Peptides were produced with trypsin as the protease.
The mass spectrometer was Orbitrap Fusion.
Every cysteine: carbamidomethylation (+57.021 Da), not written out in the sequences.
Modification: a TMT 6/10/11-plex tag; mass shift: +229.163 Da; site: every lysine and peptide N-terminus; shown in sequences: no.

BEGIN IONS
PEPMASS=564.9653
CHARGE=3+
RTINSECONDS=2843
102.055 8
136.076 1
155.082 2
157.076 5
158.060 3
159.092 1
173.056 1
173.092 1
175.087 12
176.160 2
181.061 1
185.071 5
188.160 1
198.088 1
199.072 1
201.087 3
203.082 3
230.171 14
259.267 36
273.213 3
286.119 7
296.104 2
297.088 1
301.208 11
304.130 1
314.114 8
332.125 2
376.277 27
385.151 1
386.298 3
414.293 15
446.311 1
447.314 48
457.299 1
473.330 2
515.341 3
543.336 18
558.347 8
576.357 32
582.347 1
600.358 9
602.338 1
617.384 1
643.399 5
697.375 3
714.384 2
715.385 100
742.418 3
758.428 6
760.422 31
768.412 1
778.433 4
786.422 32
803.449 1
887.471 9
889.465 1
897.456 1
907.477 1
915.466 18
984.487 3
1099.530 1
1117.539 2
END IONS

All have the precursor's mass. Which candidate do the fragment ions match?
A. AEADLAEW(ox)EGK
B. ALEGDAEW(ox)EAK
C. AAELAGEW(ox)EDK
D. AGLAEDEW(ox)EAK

B. Count of matched b and y ions: 2 for A, 13 for B, 3 for C and 9 for D.

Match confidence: strong
Peak annotations:
715.385 → b5
447.314 → y2
576.357 → y3
786.422 → b6
760.422 → y4-H2O
376.277 → y1
915.466 → b7
543.336 → b3
414.293 → b2
230.171 → tag ion
301.208 → b1
600.358 → b4
887.471 → a7
102.055 → Imm-E
314.114 → int. EW(ox)-H2O
558.347 → y3-H2O
758.428 → a6
778.433 → y4
697.375 → b5-H2O
273.213 → a1
515.341 → a3
386.298 → a2
201.087 → int. AE
1117.539 → b8
332.125 → int. EW(ox)
889.465 → y5-H2O
173.092 → int. AE-CO
768.412 → b6-H2O
173.056 → int. GD
907.477 → y5
304.130 → int. EW(ox)-CO
1099.530 → b8-H2O
159.092 → Imm-W
582.347 → b4-H2O
897.456 → b7-H2O